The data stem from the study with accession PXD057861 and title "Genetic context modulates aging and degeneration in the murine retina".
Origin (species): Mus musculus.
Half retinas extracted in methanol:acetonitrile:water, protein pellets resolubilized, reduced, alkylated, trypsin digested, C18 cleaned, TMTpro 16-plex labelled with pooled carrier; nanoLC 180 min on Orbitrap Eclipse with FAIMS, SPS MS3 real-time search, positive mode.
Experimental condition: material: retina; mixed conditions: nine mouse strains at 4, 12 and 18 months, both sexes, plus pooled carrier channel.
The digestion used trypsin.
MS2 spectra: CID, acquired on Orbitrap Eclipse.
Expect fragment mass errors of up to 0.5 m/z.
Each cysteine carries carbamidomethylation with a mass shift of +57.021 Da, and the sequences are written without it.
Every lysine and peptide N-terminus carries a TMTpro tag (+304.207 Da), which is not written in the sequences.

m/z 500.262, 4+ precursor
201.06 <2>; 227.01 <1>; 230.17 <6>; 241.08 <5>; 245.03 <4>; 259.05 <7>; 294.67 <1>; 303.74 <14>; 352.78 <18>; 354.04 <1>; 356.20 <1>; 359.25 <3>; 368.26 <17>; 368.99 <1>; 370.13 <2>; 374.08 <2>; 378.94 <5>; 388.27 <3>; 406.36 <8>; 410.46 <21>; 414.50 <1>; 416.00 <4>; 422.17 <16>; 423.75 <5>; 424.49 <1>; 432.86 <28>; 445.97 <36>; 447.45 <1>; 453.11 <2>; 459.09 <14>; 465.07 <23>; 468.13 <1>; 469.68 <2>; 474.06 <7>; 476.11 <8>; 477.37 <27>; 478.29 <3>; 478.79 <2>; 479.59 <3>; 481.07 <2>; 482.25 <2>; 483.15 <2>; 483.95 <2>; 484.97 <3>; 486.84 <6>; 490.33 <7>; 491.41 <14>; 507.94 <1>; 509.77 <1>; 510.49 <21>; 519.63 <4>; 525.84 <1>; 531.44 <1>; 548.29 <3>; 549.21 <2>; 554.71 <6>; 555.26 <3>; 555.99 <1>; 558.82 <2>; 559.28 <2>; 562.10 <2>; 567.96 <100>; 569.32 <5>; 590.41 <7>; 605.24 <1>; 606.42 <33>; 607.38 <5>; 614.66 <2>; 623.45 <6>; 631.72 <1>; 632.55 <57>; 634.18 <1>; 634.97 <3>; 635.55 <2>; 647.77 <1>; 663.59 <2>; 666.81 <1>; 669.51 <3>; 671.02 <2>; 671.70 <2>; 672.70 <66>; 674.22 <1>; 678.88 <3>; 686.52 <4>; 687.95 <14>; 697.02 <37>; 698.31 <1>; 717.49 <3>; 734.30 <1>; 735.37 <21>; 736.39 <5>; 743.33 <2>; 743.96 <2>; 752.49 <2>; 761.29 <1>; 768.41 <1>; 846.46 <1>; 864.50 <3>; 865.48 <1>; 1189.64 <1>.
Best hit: TAEEEDEADPKR
Match confidence: 0.99
Monoisotopic mass: 1997.0199 Da; Share of listed intensity explained: 63%; Bonds covered: 9 of 11; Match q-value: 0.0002; Taxon: Mus musculus; Measured neutral mass: 1997.019 Da; Order taken from the database: P10-R12
Assigned peaks: {"y3^2+": 352.78, "y4^2+": 410.46, "y5^2+": 445.97, "y6^2+": 510.49, "y7^2+": 567.96, "y8^2+": 632.55, "y8^3+": 422.17, "y9^2+": 697.02, "y9^3+": 465.07, "b1": 406.36, "b2": 477.37, "b3": 606.42, "b3^2+": 303.74, "b4": 735.37, "b4^2+": 368.26, "b5": 864.50, "b5^2+": 432.86, "b6^2+": 490.33, "y3-H2O": 686.52, "b4-H2O": 717.49, "b2 13C": 478.29, "b4 13C": 736.39, "b5 13C": 865.48}